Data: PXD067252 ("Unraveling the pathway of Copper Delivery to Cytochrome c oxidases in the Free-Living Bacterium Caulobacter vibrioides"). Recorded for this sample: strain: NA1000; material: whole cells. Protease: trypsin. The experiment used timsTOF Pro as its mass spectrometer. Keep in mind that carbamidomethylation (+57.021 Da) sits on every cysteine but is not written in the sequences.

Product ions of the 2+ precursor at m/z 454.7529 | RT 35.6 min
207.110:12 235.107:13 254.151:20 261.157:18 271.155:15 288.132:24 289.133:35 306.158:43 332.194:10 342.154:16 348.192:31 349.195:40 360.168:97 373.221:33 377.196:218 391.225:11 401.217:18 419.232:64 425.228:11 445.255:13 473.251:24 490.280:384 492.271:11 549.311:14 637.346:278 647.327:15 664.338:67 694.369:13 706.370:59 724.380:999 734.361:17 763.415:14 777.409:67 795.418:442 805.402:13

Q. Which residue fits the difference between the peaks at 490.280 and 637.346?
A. Subtraction gives 147.066, which matches the residue mass of phenylalanine (F) (147.068).

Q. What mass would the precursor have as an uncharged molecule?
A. The neutral mass is 907.491 Da, from (m/z − 1.00728) × 2.

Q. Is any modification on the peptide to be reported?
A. No modifications to list.

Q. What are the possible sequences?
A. LASFIAMR
P(correct): 99%
Alternatives: -

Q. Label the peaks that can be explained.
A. 235.107 int(SF) | 254.151 b3-18 | 289.133 y2-17 | 306.158 y2 | 332.194 int(FIA) | 348.192 int(SFI) | 360.168 y3-17 | 377.196 y3 | 401.217 b4-18 | 419.232 b4 | 473.251 y4-17 | 490.280 y4 | 637.346 y5 | 706.370 y6-18 | 724.380 y6 | 777.409 y7-18 | 795.418 y7